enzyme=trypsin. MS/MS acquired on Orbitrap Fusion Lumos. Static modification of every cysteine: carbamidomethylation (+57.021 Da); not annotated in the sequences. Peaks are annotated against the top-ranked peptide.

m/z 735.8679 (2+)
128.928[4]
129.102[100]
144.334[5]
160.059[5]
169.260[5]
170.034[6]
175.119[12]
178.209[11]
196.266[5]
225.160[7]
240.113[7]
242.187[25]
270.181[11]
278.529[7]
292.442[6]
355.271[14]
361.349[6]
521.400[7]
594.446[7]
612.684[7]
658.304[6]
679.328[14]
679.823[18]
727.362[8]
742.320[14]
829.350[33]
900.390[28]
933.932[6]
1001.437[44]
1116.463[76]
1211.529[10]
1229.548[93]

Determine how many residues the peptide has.
Residues: 13.

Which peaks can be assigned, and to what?
175.119 y1, 742.320 y6, 829.350 y7, 900.390 y8, 1001.437 y9, 1116.463 y10, 1229.548 y11, 679.328 y12++, 242.187 b2, 355.271 b3, 1211.529 y11-H2O, 225.160 b2-NH3, 679.823 y12++ iso1

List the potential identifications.
IKIDTASGSYMER
Chance of being right: 99%

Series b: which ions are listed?
b2 and b3.

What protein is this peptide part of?
Elongation factor P (efp, A5FFT9), residues 173 to 185.